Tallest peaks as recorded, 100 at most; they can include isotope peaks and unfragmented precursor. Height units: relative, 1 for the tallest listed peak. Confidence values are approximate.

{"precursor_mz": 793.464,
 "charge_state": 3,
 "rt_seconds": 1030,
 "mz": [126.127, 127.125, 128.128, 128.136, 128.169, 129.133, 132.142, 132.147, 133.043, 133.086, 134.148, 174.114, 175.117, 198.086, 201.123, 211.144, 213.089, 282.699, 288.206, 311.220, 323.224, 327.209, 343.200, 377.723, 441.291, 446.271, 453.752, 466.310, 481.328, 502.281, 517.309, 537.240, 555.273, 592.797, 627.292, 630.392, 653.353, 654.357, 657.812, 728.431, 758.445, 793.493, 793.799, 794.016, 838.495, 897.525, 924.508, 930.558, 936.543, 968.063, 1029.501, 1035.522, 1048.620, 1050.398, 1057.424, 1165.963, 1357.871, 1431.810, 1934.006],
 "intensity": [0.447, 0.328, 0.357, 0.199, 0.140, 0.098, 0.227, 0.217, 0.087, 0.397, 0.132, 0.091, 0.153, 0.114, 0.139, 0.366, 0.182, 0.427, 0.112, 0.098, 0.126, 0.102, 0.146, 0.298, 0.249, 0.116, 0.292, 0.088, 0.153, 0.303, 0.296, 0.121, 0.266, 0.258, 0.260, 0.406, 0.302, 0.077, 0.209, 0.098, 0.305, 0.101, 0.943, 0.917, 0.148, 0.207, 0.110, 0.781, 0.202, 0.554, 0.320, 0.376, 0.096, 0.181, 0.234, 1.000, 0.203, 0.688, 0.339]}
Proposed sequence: (tmtpro)-ANYLASPPLVIAYAIAGTIR (fairly confident, 90%)
Mods: a TMTpro tag on the N-terminus
Chemical formula: C105[13C]7H181N25[15N]2O29
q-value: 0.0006
Protein: Cytoplasmic aconitate hydratase (ACO1, P21399)
Residues: 548-567
Organism: Homo sapiens
Neutral mass: 2377.370 Da
Annotated peaks: 126.127 (reporter), 127.125 (reporter), 128.128 (reporter), 128.136 (reporter), 129.133 (reporter), 132.142 (reporter), 132.147 (reporter), 134.148 (reporter), 175.117 (y1), 288.206 (y2), 446.271 (y4), 517.309 (y5), 630.392 (y6), 653.353 (b3), 654.357 (b3 isotope), 924.508 (b6), 936.543 (y18-NH3++), 1048.620 (y10)

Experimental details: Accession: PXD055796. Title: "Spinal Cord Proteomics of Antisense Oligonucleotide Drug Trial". The sample under study is from Homo sapiens. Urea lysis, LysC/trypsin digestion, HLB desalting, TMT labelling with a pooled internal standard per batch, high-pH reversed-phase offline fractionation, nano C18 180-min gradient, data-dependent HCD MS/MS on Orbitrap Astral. Experimental condition: run type: fraction series; material: spinal cord tissue; extract: high-pH reversed-phase peptide fraction; fraction: 62. Digestion protease: trypsin. Spectra from Orbitrap Astral, fragmentation method HCD.